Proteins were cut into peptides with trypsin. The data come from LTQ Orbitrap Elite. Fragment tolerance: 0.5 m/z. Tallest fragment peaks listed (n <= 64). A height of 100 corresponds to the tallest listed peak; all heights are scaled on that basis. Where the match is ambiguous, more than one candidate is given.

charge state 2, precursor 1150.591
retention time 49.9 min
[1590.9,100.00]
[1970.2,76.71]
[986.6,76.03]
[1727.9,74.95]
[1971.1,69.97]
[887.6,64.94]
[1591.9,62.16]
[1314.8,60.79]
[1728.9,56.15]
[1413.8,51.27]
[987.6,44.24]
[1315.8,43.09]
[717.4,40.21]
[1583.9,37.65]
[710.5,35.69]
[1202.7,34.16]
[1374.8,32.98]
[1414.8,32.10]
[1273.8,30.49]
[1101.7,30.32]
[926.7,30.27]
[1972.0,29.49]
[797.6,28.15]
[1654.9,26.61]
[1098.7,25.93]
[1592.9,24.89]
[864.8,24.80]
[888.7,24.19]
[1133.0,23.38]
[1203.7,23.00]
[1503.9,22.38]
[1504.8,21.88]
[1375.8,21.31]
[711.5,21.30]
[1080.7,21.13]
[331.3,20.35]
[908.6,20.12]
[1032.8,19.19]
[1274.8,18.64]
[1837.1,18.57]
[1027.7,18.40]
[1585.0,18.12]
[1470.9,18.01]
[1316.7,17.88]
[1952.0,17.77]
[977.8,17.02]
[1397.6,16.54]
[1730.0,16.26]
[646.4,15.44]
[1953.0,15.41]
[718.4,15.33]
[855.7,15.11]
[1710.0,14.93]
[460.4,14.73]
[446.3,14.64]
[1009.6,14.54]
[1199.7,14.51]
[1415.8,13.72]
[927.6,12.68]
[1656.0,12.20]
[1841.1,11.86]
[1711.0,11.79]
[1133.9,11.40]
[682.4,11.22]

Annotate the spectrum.
331.3,y3
446.3,y4
460.4,b4
646.4,y6
682.4,a6
710.5,b6
711.5,b6 13C
717.4,y7
718.4,y7 13C
797.6,b7
855.7,y17-H2O++
864.8,y17++
887.6,y9
888.7,y9 13C
908.6,b8-H2O
926.7,b8
927.6,b8 13C
977.8,y19++
986.6,y10
987.6,y10 13C
1009.6,b9-H2O
1027.7,b9
1032.8,y20-H2O++
1080.7,b10-H2O
1098.7,b10
1101.7,y11
1199.7,b11
1202.7,y12
1203.7,y12 13C
1273.8,y13
1274.8,y13 13C
1314.8,b12
1315.8,b12 13C
1374.8,y14
1375.8,y14 13C
1413.8,b13
1414.8,b13 13C
1470.9,b14
1503.9,y15
1504.8,y15 13C
1583.9,b15
1585.0,b15 13C
1590.9,y16
1591.9,y16 13C
1654.9,b16
1656.0,b16 13C
1710.0,y17-H2O
1711.0,y17-H2O 13C
1727.9,y17
1728.9,y17 13C
1837.1,b18-H2O
1841.1,y18
1952.0,b19-H2O
1970.2,b19
1971.1,b19 13C

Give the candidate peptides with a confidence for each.
* AFQLLHSETATDVGIASIDPSK | 99%

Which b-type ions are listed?
b4, b6, b7, b8, b9, b10, b11, b12, b13, b14, b15, b16 and b19.

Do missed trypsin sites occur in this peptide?
Zero missed sites.

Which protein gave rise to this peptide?
RESC1/2 CYTH-like domain-containing protein (28H13.250, Q586X1), residues 174 to 195.

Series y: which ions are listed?
y3, y4, y6, y7, y9, y10, y11, y12, y13, y14, y15, y16, y17, y18 and y19.